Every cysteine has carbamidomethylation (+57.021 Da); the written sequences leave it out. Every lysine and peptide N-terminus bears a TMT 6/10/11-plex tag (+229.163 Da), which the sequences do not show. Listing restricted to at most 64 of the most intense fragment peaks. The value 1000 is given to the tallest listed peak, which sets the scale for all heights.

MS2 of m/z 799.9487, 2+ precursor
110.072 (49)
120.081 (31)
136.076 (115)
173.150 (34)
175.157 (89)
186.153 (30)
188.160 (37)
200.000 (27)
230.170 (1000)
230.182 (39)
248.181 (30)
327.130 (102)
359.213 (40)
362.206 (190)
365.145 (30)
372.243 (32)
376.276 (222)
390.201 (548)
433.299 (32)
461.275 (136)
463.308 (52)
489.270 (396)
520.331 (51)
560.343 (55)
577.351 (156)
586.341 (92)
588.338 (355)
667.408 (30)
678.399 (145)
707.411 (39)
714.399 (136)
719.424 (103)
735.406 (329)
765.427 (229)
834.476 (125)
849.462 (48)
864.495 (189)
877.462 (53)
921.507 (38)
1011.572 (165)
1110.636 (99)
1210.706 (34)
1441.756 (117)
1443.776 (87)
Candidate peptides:
#1 CVVFVSTGGSK, secure
Monoisotopic mass: 1597.8904 Da
Precursor mass error: -4.7 ppm
Explained intensity: 77%
Bonds covered: 10 of 10
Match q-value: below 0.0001
From protein: 6-phosphogluconolactonase isoform X1 (pgls, A0AC58IMV8)
Protein positions: 204-214
Species: Danio rerio
Observed mass: 1597.883 Da
Explained peaks: {"y1": 376.276, "y2": 463.308, "y3": 520.331, "y4": 577.351, "y5": 678.399, "y6": 765.427, "y7": 864.495, "y8": 1011.572, "y9": 1110.636, "b1": 390.201, "b2": 489.270, "b3": 588.338, "b4": 735.406, "b5": 834.476, "b6": 921.507, "a1": 362.206, "a2": 461.275, "a3": 560.343, "a4": 707.411, "imm F": 120.081, "whole tag": 230.170}

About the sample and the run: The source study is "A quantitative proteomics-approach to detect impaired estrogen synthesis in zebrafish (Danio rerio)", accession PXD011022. This one is from Danio rerio. Peptides were produced with trypsin as the protease. Instrument: Q Exactive.